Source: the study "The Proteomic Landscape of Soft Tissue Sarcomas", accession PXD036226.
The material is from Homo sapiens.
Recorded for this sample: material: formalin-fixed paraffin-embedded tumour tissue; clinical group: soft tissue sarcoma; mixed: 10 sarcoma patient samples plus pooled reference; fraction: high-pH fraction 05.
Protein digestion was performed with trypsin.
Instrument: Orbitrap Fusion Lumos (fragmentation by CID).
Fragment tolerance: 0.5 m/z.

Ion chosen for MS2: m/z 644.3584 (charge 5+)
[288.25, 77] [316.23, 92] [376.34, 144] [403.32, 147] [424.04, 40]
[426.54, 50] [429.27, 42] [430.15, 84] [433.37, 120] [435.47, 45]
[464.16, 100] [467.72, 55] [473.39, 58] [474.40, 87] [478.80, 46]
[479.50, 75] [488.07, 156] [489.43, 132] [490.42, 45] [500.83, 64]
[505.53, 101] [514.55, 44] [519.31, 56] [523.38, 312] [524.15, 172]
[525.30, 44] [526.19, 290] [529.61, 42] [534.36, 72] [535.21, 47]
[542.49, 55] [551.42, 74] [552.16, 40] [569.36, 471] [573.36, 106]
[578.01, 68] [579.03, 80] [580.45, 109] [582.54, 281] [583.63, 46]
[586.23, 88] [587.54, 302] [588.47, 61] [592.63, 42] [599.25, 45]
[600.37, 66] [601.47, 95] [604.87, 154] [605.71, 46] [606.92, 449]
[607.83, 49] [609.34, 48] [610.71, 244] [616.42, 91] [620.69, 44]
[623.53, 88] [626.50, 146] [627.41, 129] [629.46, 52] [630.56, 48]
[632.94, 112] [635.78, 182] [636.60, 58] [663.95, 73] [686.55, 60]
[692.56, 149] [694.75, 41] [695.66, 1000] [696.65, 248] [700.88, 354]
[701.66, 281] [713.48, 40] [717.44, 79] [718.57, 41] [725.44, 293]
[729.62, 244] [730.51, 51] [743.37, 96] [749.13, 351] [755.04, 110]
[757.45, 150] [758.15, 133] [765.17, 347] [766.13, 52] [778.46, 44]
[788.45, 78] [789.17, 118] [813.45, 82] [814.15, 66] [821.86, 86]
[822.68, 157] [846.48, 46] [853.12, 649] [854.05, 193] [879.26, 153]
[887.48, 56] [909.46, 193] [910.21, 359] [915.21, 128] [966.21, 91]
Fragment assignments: 376.34: y1 +K[TMT6plex] | 433.37: y2 +G | 580.45: y3 +F | 717.44: y4 +H | 846.48: y5 +E | 523.38: y7²⁺ +AQ | 587.54: y8²⁺ +Q | 700.88: y10²⁺ +LN | 757.45: y11²⁺ +L | 821.86: y12²⁺ +E | 915.21: y13²⁺ +W | 582.54: b7²⁺ | 695.66: b9²⁺ +LI | 853.12: b11²⁺ +WE | 909.46: b12²⁺ +L | 966.21: b13²⁺ +L | 718.57: y4 iso1
Sequence: [TMT6plex]-SMGGK[TMT6plex]EDLIWELLNQAQEHFGK[TMT6plex] (0.99)
Modifications: a TMT 6/10/11-plex tag on the N-terminus, a TMT 6/10/11-plex tag on K5 and a TMT 6/10/11-plex tag on K22 | Calculated mass: 3216.7210 Da | Bond coverage: 13 of 21 | From protein: Serotransferrin (TF, P02787) | Species: Homo sapiens